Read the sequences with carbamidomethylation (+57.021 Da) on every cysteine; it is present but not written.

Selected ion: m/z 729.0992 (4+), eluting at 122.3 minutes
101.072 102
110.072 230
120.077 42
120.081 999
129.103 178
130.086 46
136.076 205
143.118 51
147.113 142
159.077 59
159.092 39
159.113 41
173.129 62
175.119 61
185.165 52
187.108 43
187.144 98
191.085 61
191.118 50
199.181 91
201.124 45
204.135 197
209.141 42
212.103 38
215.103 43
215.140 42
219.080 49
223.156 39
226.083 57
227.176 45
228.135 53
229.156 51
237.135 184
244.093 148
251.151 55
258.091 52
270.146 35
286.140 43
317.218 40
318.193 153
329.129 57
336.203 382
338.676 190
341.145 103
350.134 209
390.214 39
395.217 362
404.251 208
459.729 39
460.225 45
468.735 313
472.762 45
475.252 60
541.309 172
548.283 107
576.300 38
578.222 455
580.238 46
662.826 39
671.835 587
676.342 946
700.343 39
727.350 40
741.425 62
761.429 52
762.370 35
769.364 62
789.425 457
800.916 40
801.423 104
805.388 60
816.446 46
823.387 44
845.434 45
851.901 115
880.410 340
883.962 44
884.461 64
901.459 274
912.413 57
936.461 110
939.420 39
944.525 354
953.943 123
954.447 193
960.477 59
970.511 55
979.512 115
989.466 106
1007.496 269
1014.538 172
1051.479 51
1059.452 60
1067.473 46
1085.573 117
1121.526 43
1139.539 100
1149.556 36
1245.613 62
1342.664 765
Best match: HVVPDQLM[Oxidation]AFGGSSEPCALCSLHSIGK
Match confidence: 99%
Mods: oxidation on M8
Chemical formula: C124H197N35O40S3
Calculated monoisotopic mass: 2912.3619 Da
Mass error: +2.0 ppm
Precursor neutral mass: 2912.368 Da
Order not fixed by the main ion series: H1-V2, P4-D5, S13-E15, S21-L22
Fragment ions: 147.113 is y1, 204.135 is y2, 317.218 is y3, 159.113 is y3^2, 404.251 is y4, 541.309 is y5, 741.425 is y7, 901.459 is y8, 1014.538 is y9, 1085.573 is y10, 1245.613 is y11, 1342.664 is y12, 671.835 is y12^2, 823.387 is y15^2, 851.901 is y16^2, 880.410 is y17^2, 953.943 is y18^2, 989.466 is y19^2, 237.135 is b2, 336.203 is b3, 548.283 is b5, 676.342 is b6, 338.676 is b6^2, 789.425 is b7, 395.217 is b7^2, 936.461 is b8, 468.735 is b8^2, 1007.496 is b9, 129.103 is y1-H2O, 130.086 is y1-NH3, 187.108 is y2-NH3, 662.826 is y12-H2O^2, 727.350 is y13-H2O^2, 318.193 is b3-H2O, 459.729 is b8-H2O^2, 460.225 is b8-NH3^2, 209.141 is a2, 761.429 is a7, 173.129 is int(SL-CO), 191.085 is int(M[Oxidation]A-CO), 201.124 is int(SL), 219.080 is int(M[Oxidation]A), 223.156 is int(LH-CO), 244.093 is int(DQ), 251.151 is int(LH), 258.091 is int(PC), 329.129 is int(PCA), 341.145 is int(PDQ), 101.072 is imm Q, 110.072 is imm H, 120.081 is imm F, 954.447 is y18^2+i

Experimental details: Material from Homo sapiens was analysed. The sample: material: stimulated saliva; extract: LysC and trypsin digest; method: nano-LC C18 reversed phase, Q Exactive HF, top12 DDA HCD. Method used for fragmentation: HCD.